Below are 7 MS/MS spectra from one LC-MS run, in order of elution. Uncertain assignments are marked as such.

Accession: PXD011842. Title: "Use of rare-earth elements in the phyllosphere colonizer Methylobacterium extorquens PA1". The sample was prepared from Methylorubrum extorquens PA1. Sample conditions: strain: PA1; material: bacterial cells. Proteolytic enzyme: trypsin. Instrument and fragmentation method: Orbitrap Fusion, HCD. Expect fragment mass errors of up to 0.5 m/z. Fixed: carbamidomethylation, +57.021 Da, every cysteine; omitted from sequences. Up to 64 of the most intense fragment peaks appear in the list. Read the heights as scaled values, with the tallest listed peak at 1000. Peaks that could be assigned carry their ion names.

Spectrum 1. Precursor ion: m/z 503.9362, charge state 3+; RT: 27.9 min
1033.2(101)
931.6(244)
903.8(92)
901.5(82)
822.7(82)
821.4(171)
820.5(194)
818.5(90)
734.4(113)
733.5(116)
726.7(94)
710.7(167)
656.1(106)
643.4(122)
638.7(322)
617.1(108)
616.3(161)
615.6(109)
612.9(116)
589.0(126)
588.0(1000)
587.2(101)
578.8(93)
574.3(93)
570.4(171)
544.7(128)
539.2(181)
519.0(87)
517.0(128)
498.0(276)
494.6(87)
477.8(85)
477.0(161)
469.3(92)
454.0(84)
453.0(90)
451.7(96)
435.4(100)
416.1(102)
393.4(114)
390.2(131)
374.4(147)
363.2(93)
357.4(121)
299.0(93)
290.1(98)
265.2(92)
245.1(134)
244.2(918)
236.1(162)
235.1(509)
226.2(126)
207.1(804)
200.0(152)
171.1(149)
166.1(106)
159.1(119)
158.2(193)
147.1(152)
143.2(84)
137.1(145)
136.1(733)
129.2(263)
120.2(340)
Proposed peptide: no peptide assigned

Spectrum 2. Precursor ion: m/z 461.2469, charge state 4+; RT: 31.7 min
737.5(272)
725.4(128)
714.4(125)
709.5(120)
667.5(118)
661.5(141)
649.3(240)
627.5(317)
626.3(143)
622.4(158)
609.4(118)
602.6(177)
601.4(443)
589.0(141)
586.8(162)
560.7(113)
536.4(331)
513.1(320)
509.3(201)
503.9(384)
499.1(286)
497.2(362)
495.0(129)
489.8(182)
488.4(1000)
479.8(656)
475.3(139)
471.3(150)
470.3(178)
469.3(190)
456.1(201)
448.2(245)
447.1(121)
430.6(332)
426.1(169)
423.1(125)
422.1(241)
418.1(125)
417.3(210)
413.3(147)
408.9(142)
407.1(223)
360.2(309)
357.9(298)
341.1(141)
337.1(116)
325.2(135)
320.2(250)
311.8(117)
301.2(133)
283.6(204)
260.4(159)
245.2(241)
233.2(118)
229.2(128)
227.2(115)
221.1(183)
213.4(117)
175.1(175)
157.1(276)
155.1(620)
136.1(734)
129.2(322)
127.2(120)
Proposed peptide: unidentified

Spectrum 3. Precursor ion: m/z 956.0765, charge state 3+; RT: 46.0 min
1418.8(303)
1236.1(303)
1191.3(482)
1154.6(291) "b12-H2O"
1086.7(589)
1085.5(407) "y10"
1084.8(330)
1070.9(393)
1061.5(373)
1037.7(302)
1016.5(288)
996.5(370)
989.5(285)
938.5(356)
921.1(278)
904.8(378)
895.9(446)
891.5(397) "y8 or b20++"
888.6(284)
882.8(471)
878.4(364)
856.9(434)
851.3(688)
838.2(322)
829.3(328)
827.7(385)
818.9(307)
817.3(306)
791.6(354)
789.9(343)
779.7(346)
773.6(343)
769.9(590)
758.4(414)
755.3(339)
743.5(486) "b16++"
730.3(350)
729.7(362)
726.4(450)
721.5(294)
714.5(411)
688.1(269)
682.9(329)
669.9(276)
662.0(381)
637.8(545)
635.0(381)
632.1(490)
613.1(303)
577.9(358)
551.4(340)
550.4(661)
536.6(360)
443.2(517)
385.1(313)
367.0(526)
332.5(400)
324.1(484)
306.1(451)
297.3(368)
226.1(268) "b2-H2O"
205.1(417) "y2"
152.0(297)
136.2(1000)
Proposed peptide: DKAPETDSADAAANGAGPAAPPPEETDDDA
Confidence: uncertain

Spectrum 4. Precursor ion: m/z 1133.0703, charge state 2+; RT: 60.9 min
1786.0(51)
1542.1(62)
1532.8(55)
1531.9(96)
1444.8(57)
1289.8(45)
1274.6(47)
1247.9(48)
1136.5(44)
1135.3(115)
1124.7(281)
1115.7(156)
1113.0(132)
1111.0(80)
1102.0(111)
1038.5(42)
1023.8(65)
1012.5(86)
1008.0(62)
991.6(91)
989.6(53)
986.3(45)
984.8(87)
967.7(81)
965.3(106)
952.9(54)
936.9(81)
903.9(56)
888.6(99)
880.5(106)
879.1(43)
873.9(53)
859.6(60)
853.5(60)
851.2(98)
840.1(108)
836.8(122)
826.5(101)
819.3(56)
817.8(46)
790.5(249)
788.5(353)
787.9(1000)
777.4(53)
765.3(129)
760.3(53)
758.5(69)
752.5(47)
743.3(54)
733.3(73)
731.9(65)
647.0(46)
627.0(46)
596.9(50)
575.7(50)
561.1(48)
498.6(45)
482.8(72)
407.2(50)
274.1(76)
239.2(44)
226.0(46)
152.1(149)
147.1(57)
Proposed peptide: unknown

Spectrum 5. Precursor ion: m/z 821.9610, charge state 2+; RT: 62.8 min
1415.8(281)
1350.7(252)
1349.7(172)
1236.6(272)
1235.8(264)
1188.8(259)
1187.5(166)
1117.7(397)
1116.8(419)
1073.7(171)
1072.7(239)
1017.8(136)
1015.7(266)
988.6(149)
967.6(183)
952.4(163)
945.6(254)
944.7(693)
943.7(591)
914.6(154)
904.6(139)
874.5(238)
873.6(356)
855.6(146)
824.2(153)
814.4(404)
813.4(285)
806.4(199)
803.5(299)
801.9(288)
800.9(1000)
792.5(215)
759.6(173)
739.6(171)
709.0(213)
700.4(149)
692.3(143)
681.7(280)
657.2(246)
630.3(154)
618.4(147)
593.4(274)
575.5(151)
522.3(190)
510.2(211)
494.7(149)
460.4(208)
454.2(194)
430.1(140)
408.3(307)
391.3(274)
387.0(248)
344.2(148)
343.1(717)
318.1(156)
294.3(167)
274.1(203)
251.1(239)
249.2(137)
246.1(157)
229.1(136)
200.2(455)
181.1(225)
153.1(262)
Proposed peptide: no peptide assigned

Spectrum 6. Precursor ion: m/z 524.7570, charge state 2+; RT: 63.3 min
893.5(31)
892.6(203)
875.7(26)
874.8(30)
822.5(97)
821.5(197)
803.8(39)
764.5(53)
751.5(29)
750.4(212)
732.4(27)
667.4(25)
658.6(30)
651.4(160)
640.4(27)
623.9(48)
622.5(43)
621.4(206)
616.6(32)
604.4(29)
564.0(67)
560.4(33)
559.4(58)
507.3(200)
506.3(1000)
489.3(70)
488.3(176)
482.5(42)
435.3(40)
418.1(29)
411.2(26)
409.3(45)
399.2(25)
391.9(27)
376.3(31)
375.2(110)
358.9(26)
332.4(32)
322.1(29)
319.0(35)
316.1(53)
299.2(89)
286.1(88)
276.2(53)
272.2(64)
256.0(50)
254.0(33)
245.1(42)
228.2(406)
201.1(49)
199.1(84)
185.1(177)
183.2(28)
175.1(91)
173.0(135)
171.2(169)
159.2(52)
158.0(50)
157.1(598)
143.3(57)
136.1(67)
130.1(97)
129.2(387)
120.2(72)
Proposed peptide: no confident match

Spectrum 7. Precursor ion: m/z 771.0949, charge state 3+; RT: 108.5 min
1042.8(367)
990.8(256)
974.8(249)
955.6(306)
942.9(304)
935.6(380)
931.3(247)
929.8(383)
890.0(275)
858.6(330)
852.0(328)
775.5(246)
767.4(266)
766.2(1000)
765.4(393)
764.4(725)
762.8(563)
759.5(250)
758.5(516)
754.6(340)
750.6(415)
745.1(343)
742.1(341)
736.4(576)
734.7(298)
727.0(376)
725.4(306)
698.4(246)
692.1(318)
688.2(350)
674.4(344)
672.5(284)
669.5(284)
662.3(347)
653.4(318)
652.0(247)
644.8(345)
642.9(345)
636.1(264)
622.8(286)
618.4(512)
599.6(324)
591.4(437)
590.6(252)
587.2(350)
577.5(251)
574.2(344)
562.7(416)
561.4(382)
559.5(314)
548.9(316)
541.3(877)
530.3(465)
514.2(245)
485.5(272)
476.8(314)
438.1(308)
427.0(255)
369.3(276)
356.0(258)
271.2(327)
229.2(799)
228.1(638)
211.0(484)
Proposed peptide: not identified